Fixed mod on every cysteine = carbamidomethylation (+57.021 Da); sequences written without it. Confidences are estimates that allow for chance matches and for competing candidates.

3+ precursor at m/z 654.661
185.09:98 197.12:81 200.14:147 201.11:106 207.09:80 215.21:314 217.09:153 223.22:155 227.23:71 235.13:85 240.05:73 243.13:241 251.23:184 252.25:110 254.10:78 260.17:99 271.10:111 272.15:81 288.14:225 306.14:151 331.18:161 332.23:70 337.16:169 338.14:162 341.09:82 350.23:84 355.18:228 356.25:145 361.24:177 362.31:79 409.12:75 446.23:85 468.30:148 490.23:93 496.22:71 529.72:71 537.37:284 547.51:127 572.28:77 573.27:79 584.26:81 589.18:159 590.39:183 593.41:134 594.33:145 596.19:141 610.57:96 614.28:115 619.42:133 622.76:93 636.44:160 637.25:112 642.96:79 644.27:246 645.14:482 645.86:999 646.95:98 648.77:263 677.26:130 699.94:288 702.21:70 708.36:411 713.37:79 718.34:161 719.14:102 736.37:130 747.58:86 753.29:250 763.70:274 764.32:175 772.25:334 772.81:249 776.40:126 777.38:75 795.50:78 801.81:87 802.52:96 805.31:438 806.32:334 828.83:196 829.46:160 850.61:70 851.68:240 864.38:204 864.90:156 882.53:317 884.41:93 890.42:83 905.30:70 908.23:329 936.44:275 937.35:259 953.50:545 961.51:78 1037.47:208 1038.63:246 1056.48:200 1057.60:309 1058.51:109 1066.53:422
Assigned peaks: 331.18: y(2), 446.23: y(3), 905.30: y(7), 537.37: y(9)++, 708.36: y(12)++, 772.25: y(13)++, 828.83: y(14)++, 864.38: y(15)++, 908.23: y(16)++, 235.13: b(2), 306.14: b(3), 1057.60: b(10), 217.09: b(2)-H2O, 288.14: b(3)-H2O, 207.09: a(2), 644.27: y(11)++ or y(5)-H2O, 776.40: y(6) or b(7), 648.77: parent-H2O+++, 1058.51: b(10) iso1
Sequence: FSALQQTLPAENTDN[+0.9840]RR (medium) or FSALQQTLPAEN[+0.9840]TDNRR (very low)
The doubt is over which residue is modified.
Protein's organism: Mus musculus; Neutral mass: 1960.961 Da

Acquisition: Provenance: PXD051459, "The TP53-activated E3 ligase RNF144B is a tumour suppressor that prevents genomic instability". Sampled organism(s): Mus musculus. The study asks which proteins the TP53 target E3 ubiquitin ligase RNF144B controls during suppression of transformation. Oncogene-expressing (E1A and HRas G12V) mouse embryonic fibroblasts carrying a control shRNA against Renilla luciferase or an shRNA against Rnf144b were compared by label-free steady-state proteomics in three biological replicates each. Experimental condition: material: oncogene-expressing (E1A, HRas G12V) mouse embryonic fibroblasts; genotype: Rnf144b knockdown (shRNA); medium: DMEM with 10% FBS. Protease: trypsin. Fragmentation: HCD; instrument: Orbitrap Eclipse. Fragment tolerance: 0.5 m/z.